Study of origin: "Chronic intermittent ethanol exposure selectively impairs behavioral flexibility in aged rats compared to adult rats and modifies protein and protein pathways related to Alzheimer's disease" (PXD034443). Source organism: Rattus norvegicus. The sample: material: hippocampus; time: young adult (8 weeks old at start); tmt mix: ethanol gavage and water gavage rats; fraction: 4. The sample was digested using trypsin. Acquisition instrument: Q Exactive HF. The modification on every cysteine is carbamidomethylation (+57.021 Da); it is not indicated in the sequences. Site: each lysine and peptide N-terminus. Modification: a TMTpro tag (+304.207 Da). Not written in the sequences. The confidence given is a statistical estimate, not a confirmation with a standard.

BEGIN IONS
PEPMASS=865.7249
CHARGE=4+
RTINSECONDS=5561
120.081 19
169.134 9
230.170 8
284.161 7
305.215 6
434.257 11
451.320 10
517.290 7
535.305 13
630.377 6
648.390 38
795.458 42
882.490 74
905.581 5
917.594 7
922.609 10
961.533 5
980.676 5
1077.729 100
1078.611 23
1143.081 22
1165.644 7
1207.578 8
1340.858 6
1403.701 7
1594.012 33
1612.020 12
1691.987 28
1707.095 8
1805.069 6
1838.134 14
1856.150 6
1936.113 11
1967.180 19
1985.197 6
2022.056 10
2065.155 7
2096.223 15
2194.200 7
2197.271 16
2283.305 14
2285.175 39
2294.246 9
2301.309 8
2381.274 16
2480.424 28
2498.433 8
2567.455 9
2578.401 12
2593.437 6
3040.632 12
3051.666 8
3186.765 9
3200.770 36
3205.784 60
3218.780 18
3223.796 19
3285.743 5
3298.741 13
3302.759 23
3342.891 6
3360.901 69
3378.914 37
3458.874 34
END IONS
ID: ETLFSPVSTEEMLPRPPS[Phospho]PPKK (strong)
Modified residues: phosphorylation on S18; Calculated monoisotopic mass: 3458.8706 Da; Mass error: -0.0 ppm; Intensity explained: 56%; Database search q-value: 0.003; Protein match: Solute carrier family 15 member 2 (Slc15a2, Q63424); Position in protein: 11-32
Ion assignments: imm F at 120.081, SPV internal at 284.161, tag ion at 305.215, b1+ at 434.257, y1+ at 451.320, b2-H2O+ at 517.290, b2+ at 535.305, b3-H2O+ at 630.377, b3+ at 648.390, b4+ at 795.458, b5+ at 882.490, b6-H2O+ at 961.533, y3+ at 980.676, y4+ at 1077.729, b7+ at 1078.611, b8+ at 1165.644, y7-H3PO4+ at 1340.858, y9-H3PO4+ at 1594.012, y9+ at 1691.987, y10-H3PO4+ at 1707.095, y10+ at 1805.069, y11-H3PO4+ at 1838.134, y11+ at 1936.113, y12-H3PO4+ at 1967.180, b15+ at 2022.056, y12+ at 2065.155, y13-H3PO4+ at 2096.223, y13+ at 2194.200, y14-H3PO4+ at 2197.271, b18-H3PO4+ at 2285.175, y17-H3PO4+ at 2480.424, y18-H3PO4+ at 2567.455, y17+ at 2578.401